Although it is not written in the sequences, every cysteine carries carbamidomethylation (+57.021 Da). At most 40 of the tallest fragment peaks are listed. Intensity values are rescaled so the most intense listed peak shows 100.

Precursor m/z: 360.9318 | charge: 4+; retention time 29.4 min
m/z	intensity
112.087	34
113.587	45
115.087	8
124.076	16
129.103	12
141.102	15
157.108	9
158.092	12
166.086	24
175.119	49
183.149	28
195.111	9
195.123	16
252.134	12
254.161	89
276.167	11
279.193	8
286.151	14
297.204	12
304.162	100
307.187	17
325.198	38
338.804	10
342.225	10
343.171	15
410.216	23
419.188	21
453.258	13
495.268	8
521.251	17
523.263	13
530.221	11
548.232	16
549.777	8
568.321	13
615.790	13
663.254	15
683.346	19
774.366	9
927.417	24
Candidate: PLGERPKDEDER (99%)
Mods: none
Calculated mass: 1439.7005 Da
Precursor mass error: -1.6 ppm
Order not shown by the fragments: P1-L2, G3-K7
Peaks accounted for: 304.162 (y2), 175.119 (y1), 112.087 (imm. R-NH3), 183.149 (a2), 419.188 (y3), 548.232 (y4), 343.171 (int. GER), 663.254 (y5), 286.151 (y2-H2O), 615.790 (y10²⁺), 158.092 (y1-NH3), 530.221 (y4-H2O), 157.108 (y1-H2O)

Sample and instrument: organism=Homo sapiens. Conditions of this sample: strain: HEK293T; material: cells; method: Q Exactive, data-dependent MS/MS. The digest was prepared with trypsin. Method used for fragmentation: HCD.